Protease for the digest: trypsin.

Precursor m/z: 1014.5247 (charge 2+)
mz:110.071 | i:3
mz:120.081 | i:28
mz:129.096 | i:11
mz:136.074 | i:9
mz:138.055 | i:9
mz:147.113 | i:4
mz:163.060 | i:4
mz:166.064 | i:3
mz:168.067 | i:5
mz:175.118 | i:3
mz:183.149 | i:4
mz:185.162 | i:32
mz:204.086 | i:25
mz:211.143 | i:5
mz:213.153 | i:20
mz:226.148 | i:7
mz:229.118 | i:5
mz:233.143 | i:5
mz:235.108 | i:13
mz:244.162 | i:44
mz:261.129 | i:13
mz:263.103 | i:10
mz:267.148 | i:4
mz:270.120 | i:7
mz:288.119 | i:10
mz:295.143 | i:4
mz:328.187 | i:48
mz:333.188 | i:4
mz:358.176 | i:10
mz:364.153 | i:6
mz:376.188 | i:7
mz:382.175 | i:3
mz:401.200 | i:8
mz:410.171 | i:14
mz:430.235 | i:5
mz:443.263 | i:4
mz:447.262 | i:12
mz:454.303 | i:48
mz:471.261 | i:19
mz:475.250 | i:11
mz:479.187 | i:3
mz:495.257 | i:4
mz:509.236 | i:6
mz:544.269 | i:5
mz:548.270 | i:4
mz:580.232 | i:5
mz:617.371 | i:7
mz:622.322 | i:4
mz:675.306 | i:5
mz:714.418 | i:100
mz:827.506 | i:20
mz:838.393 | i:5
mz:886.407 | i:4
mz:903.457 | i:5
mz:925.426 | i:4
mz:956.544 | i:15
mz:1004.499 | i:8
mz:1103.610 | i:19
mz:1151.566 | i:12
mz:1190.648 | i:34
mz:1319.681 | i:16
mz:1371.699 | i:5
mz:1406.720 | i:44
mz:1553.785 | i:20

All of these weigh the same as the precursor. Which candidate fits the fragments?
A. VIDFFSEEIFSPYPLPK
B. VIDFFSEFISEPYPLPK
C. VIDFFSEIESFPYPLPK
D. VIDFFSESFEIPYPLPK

Choose D, VIDFFSESFEIPYPLPK.

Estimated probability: 99%
Peak assignments:
ion	m/z
y6	714.418
y4	454.303
b3	328.187
y12	1406.720
y2	244.162
y10	1190.648
a2	185.162
imm. F	120.081
y13	1553.785
y7	827.506
internal-IPYP	471.261
y9	1103.610
y11	1319.681
y8	956.544
internal-DFF	410.171
internal-FS	235.108
a4	447.262
b4	475.250
internal-DF	263.103
internal-PYP	358.176
imm. Y	136.074
internal-IDF	376.188
y5	617.371
internal-ID	229.118
internal-IP	211.143
b7	838.393
y1	147.113
b5	622.322
internal-FF	295.143
internal-IP-CO	183.149
internal-FF-CO	267.148
b8	925.426
internal-FFS	382.175